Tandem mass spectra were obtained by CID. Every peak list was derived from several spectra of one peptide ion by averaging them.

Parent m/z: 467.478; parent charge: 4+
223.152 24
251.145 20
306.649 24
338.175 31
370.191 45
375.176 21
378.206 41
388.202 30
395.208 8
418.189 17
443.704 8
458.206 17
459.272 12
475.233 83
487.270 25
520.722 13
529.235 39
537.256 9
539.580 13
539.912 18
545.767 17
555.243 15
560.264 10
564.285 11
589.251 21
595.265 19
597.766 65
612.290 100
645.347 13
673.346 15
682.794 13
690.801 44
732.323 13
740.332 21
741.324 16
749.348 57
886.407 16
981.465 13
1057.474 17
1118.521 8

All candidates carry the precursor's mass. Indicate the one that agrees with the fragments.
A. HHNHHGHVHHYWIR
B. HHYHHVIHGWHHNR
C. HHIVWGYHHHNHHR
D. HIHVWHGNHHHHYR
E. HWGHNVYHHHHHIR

Best fit: D

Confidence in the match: 0.99
Marked peaks:
m/z 612.290: y4
m/z 475.233: y3
m/z 597.766: y9²⁺
m/z 749.348: y5
m/z 370.191: b3-H2O
m/z 690.801: y10²⁺
m/z 529.235: y8²⁺
m/z 338.175: y2
m/z 388.202: b3
m/z 487.270: b4
m/z 223.152: a2
m/z 306.649: y4²⁺
m/z 740.332: y11²⁺
m/z 375.176: y5²⁺
m/z 589.251: y9-NH3²⁺
m/z 251.145: b2
m/z 595.265: y4-NH3
m/z 539.912: y12³⁺+i
m/z 1057.474: y8
m/z 458.206: y3-NH3
m/z 886.407: y6
m/z 673.346: b5
m/z 539.580: y12³⁺
m/z 520.722: y8-NH3²⁺
m/z 981.465: b8
m/z 645.347: a5
m/z 732.323: y5-NH3
m/z 459.272: a4
m/z 560.264: int HVWH
m/z 1118.521: b9
m/z 443.704: y6²⁺